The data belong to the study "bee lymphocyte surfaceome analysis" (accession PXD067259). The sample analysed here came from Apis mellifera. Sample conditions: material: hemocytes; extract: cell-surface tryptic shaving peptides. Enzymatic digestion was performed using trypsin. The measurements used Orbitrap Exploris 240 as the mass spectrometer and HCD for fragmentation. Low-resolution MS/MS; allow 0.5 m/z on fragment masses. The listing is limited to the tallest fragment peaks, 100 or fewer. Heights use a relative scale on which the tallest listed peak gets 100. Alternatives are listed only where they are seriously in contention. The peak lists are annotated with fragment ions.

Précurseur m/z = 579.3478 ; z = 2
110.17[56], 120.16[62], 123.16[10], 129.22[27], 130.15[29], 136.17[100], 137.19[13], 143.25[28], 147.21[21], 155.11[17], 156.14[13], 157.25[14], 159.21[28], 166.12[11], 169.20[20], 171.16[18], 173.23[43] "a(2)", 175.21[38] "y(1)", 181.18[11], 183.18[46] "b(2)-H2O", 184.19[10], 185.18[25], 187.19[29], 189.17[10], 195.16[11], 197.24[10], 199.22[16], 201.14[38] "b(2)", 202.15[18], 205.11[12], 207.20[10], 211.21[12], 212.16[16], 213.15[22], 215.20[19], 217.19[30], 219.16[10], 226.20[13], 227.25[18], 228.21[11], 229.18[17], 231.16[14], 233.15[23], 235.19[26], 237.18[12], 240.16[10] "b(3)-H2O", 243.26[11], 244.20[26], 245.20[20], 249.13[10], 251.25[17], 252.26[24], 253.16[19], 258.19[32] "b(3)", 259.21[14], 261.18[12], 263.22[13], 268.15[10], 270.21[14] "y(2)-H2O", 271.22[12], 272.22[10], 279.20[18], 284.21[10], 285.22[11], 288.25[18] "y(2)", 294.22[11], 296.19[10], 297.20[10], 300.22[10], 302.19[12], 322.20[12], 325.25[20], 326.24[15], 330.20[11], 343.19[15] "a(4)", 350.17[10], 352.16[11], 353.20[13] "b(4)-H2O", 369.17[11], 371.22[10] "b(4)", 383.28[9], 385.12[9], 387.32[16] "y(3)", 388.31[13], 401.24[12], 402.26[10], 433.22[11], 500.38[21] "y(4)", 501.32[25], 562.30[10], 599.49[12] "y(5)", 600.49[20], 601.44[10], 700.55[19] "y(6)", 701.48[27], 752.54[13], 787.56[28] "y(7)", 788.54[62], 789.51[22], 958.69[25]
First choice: EAGLSTVIVLR
ID confidence: 90%
Elemental formula: C51H92N14O16 | Precursor error: -0.5 ppm | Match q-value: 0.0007 | From protein: Enolase-phosphatase E1 (LOC411809, A0A7M7L4F2) | Observed mass: 1156.681 Da